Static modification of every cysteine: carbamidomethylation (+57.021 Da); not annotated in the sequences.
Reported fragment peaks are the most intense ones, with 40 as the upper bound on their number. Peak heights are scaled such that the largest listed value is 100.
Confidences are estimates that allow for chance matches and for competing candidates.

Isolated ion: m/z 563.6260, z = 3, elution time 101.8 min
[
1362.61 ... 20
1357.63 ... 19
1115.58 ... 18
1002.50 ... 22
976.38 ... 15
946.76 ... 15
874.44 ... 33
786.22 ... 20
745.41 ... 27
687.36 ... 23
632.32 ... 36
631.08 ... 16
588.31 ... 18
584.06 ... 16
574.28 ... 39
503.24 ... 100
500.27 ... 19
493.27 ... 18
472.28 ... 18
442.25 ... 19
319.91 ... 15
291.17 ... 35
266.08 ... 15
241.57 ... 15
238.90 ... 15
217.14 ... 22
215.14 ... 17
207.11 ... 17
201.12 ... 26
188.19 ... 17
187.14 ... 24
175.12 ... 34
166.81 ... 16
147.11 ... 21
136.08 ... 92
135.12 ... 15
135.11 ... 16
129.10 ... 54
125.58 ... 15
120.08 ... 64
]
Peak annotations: y(1) +K 147.11 | y(3) +GS 291.17 | y(5) +PD 503.24 | y(6) +A 574.28 | y(7) +I 687.36 | b(5) 632.32 | b(6) +L 745.41 | b(7) +E 874.44 | b(8) +Q 1002.50 | b(9) +I 1115.58 | y(1)-H2O 129.10 | a(2) 207.11 | int(HLLE) 493.27 | F immonium 120.08 | Y immonium 136.08
Call: AYFHLLEQIAPDGSK
Reliability: 99%
Mods: none | Elemental formula: C78H117N19O23 | Theoretical neutral mass: 1687.8570 Da | Error: -0.5 ppm | Explained intensity: 57% | Backbone bonds with an ion: 8 of 14 | Taxon: Sparus aurata | Order not shown by the fragments: A1-L5, P11-D12, G13-S14

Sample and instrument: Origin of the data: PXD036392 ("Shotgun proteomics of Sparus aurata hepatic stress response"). Organism(s): Sparus aurata. Conditions of this sample: material: liver; trial: overcrowding; time: 54 days. Protease used: trypsin. The instrument used was Q Exactive.